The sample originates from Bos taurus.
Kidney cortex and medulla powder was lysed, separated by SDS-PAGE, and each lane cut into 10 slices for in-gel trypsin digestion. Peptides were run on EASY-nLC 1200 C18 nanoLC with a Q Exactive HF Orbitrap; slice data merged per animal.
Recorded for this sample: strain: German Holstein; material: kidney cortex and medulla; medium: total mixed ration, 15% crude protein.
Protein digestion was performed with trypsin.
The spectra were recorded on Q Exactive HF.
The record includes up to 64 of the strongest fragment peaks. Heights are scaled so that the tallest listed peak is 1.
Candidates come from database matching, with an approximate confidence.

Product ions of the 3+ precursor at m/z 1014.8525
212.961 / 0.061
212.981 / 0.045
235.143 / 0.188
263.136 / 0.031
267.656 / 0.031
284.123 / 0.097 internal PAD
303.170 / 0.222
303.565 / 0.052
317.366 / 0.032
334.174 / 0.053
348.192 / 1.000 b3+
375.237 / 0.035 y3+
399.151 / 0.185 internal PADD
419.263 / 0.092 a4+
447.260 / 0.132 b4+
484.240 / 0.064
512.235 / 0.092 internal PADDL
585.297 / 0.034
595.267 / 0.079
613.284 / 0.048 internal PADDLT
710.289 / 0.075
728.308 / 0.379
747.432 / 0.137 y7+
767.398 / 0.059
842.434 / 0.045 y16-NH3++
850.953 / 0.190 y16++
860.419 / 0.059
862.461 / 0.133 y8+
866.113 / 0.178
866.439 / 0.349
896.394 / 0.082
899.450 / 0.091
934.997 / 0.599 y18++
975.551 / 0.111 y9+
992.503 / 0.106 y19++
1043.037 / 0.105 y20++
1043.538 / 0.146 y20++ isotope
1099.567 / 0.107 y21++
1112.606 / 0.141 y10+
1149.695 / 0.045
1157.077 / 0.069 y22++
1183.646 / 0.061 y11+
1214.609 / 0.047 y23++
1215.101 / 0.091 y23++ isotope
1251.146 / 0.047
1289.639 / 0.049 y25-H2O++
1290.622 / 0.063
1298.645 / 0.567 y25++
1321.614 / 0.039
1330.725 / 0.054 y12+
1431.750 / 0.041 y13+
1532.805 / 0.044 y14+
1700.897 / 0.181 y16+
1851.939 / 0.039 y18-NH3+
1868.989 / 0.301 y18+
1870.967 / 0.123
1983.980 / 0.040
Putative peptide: AIYVPADDLTDPAPATTFAHLDATTVLSR, probability 99%
Mods: none
Calculated monoisotopic mass: 3041.5346 Da
Mass error: +0.4 ppm
Explained intensity: 67%
Bond coverage: 18 of 28
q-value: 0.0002
Neutral mass: 3041.536 Da
Termini: one end was not made by the enzyme